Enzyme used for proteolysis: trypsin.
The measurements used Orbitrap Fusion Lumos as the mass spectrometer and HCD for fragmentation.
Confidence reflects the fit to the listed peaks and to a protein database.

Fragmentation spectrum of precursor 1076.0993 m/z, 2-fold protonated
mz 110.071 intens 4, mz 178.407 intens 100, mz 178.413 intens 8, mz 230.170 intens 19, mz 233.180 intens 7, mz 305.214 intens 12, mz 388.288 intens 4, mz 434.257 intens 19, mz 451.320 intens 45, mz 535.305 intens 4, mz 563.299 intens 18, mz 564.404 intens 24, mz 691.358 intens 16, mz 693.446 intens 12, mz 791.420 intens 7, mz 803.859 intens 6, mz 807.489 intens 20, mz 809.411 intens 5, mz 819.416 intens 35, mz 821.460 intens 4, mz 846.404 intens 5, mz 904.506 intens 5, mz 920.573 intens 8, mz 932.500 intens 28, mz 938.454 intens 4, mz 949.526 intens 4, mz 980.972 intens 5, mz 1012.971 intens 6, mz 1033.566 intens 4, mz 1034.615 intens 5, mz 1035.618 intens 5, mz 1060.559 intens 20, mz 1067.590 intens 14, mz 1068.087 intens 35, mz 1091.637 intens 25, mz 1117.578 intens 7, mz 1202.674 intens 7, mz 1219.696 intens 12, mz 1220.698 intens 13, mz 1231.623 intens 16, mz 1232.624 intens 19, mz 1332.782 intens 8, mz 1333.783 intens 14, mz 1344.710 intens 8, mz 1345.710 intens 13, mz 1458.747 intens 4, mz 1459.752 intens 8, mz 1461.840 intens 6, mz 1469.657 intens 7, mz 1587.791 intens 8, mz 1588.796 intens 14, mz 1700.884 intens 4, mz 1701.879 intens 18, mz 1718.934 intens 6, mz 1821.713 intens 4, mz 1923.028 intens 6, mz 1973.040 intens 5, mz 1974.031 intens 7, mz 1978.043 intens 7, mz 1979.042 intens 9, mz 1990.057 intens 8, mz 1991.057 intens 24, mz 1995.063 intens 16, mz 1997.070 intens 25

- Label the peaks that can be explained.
  451.320 [y1] | 819.416 [b4] | 932.500 [b5] | 1091.637 [y7] | 564.404 [y2] | 807.489 [y4] | 1060.559 [b6] | 434.257 [b1] | 1232.624 [b8 iso1] | 563.299 [b2] | 1231.623 [b8] | 691.358 [b3] | 1067.590 [prec-NH3(2+)] | 1588.796 [b11 iso1] | 1220.698 [y8 iso1] | 1345.710 [b9 iso1] | 1219.696 [y8] | 693.446 [y3] | 305.214 [intact tag] | 920.573 [y5] | 1344.710 [b9] | 1587.791 [b11] | 1332.782 [y9] | 1117.578 [b7] | 1202.674 [y8-NH3] | 791.420 [a4] | 1035.618 [y6 iso1] | 1034.615 [y6] | 904.506 [a5] | 1458.747 [b10] | 535.305 [a2] | 1700.884 [b12]

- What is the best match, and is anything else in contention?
  (+304.21)-EEQQLQGNINELK(+304.21) (confidence 99%)

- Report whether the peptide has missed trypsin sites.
  No site was missed.